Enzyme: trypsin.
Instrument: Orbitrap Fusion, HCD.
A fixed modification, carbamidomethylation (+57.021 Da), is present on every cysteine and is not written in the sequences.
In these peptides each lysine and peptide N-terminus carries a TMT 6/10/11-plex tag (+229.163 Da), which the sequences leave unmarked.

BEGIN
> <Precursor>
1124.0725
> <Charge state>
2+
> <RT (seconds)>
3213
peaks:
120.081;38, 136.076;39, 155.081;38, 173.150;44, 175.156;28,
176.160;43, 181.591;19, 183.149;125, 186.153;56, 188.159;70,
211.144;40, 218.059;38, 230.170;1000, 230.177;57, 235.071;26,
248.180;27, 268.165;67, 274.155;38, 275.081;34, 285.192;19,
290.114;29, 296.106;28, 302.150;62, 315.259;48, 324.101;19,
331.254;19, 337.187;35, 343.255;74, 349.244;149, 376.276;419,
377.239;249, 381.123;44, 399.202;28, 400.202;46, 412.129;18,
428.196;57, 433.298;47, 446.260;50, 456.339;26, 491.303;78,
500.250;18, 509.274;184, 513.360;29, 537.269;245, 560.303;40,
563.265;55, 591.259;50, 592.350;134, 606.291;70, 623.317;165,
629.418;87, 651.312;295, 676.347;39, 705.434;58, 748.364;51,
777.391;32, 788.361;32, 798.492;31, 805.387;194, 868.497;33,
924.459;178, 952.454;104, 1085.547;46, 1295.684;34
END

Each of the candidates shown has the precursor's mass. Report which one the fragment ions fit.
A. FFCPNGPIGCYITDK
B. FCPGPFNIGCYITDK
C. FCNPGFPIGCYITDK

The answer is C. Matching b and y ions: 9 for A, 8 for B and 13 for C.

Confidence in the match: 0.99
Interpreted peaks: imm. F (120.081), imm. Y (136.076), int. PG (155.081), int. PI-CO (183.149), int. PI (211.144), int. GC (218.059), intact tag (230.170), int. PIG (268.165), int. CN (275.081), int. CY-CO (296.106), int. PGF (302.150), int. CY (324.101), a1 (349.244), y1 (376.276), b1 (377.239), int. GCY (381.123), int. PGFP (399.202), int. PIGC (428.196), y2 (491.303), a2 (509.274), b2 (537.269), int. PIGCY (591.259), y3 (592.350), a3 (623.317), b3 (651.312), y4 (705.434), b4 (748.364), a5 (777.391), b5-NH3 (788.361), b5 (805.387), y5 (868.497), a6 (924.459), b6 (952.454), y7 (1085.547), y9 (1295.684)